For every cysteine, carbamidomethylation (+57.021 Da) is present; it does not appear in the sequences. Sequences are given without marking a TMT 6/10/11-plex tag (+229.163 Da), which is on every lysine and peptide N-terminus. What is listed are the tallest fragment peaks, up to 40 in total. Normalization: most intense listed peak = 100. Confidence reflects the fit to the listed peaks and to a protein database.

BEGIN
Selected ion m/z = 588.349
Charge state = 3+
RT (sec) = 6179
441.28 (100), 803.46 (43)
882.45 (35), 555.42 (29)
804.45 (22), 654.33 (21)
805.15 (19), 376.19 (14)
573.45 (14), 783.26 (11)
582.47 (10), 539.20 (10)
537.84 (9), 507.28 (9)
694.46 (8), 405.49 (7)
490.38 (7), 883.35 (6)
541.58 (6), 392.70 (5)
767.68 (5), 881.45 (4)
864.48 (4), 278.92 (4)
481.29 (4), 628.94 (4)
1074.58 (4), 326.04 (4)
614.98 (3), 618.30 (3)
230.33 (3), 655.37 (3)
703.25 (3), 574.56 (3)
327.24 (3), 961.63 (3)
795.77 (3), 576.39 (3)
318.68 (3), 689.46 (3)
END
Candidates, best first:
1. GLRPLDVEFMK (0.99)
Modifications: only the fixed ones; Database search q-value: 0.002; Neutral mass: 1762.025 Da; Termini: one end was not made by the enzyme
Interpreted peaks: y1 = 376.19, b6++ = 441.28, y2 = 507.28, b3-NH3 = 539.20, b8++ = 555.42, parent-H2O+++ = 582.47, b9++ = 628.94, y3 = 654.33, y3 13C = 655.37, b10++ = 694.46, y4 = 783.26, b6 = 881.45, y5 = 882.45, y5 13C = 883.35

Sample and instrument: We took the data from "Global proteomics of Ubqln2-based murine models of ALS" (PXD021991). Organisms in this study: Homo sapiens and Mus musculus. Sample conditions: material: hippocampus; tmt channels: Ubqln2 knockout and wild type littermates mixed; method: TMT10-plex SPS-MS3, Orbitrap Fusion; fraction: 2. The digestion used trypsin. The experiment used CID for fragmentation. Fragment tolerance: 0.5 m/z.